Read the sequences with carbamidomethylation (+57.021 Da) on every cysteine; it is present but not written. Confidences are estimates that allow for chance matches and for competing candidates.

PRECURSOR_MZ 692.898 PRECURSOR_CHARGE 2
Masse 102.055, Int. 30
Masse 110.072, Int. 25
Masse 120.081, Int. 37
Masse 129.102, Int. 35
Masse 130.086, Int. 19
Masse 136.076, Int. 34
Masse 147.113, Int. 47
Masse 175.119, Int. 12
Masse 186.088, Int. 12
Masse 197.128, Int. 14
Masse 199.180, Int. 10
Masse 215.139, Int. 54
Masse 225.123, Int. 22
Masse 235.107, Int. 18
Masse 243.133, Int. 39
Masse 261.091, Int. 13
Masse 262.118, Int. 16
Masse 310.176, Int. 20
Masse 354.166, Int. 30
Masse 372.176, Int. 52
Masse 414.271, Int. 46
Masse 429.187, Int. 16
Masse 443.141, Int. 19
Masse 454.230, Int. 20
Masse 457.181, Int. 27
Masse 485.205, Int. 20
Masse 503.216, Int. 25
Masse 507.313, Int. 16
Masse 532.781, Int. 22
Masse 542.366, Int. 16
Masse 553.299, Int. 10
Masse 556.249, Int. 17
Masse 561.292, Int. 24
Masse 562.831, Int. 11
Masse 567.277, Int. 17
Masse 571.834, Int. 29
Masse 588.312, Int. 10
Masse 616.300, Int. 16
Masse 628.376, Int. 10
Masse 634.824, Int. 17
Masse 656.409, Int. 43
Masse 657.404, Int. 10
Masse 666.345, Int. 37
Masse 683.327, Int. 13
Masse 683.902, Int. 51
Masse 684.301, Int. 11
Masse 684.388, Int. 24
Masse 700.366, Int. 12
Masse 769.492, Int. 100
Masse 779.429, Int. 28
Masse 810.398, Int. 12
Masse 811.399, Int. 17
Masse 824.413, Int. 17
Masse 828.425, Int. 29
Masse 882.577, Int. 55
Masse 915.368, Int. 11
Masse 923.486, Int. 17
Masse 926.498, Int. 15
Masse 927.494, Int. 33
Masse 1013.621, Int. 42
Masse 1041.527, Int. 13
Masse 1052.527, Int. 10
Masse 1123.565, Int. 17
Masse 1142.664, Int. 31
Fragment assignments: 147.113 y1 | 414.271 y4 | 542.366 y5 | 656.409 y6 | 769.492 y7 | 882.577 y8 | 1013.621 y9 | 507.313 y9^2 | 1142.664 y10 | 571.834 y10^2 | 628.376 y11^2 | 243.133 b2 | 372.176 b3 | 503.216 b4 | 616.300 b5 | 129.102 y1-18 | 130.086 y1-17 | 562.831 y10-18^2 | 225.123 b2-18 | 354.166 b3-18 | 485.205 b4-18 | 102.055 a1 | 215.139 a2 | 684.388 prec-17^2 | 261.091 internal EM
First choice: Q(deam)LEMILNKPGLK
Chance of being right: 0.99
Modifications: deamidation on Q1
Formula: C62H109N15O18S
Theoretical neutral mass: 1383.7796 Da
Matched intensity: 52%
Stretches of unproven order: P9-L11
Probably mixed in: DFGHVQFVGSYK (2+, m/z 692.34): 310.176 y2 | 454.230 y4 | 457.181 b4 | 553.299 y5 | 556.249 b5 | 700.366 y6 | 828.425 y7 | 927.494 y8

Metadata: Sample source (organism): Homo sapiens. Sample conditions: material: glioblastoma cell line cells. Spectra were acquired by HCD fragmentation.